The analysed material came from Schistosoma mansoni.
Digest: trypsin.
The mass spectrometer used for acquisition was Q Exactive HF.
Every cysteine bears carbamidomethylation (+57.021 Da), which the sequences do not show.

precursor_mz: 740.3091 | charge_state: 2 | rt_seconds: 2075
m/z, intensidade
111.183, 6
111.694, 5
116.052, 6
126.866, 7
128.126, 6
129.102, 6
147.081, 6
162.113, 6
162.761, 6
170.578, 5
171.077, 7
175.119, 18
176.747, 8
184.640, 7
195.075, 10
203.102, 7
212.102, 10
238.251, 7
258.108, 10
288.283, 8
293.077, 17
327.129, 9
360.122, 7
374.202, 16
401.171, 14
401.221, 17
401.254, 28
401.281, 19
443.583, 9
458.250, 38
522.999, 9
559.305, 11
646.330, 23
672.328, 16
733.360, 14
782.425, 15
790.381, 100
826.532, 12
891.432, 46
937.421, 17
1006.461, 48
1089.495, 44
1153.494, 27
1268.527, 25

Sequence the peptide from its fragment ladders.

The 2+ precursor ion, m/z 740.3091, has neutral mass 1478.604 Da.

y-ion series, C-terminus onward, starting at 19.018 (water plus a proton):
y1 175.119: +156.101 = R
y3 458.250: +283.131 = a mass that would fit P + W
y4 559.305: +101.055 = T
y5 646.330: +87.025 = S
y6 733.360: +87.030 = S
y7 790.381: +57.021 = G
y8 891.432: +101.051 = T
y9 1006.461: +115.029 = D
y10 1153.494: +147.033 = M(+15.99)
y11 1268.527: +115.033 = D
MH+ exceeds the last y ion by 211.08, corresponding to a mass that would fit N + P

b ions: N-terminus first, starting mass one proton (1.007):
b2 212.102: +211.095 = a mass that would fit N + P
b3 327.129: +115.027 = D

The steps fix [gap 211.095]DM(ox)DTGSST[gap 283.131]R, where a mass stands for residues that they leave open.

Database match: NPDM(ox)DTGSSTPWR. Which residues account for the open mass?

Gap 211.095 -> NP (211.096)
Gap 283.131 -> PW (283.132)
Calculated mass 1478.610 Da; observed 1478.604 Da.

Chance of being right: 99%
Fragment assignments: y1 175.119; b2-17 195.075; b2 212.102; b3 327.129; internal PDM(ox) 360.122; y3 458.250; y4 559.305; y5 646.330; y6 733.360; y7 790.381; y8 891.432; y9 1006.461; y10-64 1089.495; y10 1153.494; y11 1268.527